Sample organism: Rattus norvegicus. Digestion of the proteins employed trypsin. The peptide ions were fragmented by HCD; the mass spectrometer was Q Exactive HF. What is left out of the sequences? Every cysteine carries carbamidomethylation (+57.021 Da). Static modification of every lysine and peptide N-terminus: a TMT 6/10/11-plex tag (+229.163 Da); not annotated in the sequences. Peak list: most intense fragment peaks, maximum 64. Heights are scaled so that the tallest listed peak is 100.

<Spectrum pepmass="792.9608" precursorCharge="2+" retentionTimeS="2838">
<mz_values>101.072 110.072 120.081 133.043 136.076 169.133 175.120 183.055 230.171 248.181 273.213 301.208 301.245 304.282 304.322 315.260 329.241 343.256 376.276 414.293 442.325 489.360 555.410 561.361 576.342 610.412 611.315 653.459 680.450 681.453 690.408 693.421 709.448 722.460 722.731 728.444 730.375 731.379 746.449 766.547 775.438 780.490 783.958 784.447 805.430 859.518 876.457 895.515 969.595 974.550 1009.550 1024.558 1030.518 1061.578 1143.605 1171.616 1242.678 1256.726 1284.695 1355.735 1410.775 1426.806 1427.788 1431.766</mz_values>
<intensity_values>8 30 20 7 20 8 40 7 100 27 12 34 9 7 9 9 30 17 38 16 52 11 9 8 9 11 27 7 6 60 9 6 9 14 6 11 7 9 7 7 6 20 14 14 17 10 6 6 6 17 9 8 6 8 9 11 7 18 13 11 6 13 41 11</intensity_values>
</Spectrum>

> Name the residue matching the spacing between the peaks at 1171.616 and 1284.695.
The residue mass of leucine or isoleucine (L/I) is 113.084, which matches the gap of 113.079.

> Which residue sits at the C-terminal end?
Lysine, written K.

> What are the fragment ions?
{"y1 +K": 376.276, "y2 +L": 489.360, "y4 +GY": 709.448, "y5 +A": 780.490, "y6 +D": 895.515, "y7 +E": 1024.558, "y8 +F": 1171.616, "y9 +L": 1284.695, "b1 +A": 301.208, "b2 +L": 414.293, "b3 +F": 561.361, "b4 +E": 690.408, "b5 +D": 805.430, "b6 +A": 876.457, "a1": 273.213, "precursor-H2O 2+": 783.958, "precursor-NH3 2+": 784.447, "imm(F)": 120.081, "imm(Y)": 136.076, "whole tag": 230.171}

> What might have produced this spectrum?
ALFEDAGYLK
Match confidence: 99%

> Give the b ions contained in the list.
b1, b2, b3, b4, b5 and b6.

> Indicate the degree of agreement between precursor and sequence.
The theoretical value, m/z 792.9555, yields a relative error of +6.7 ppm.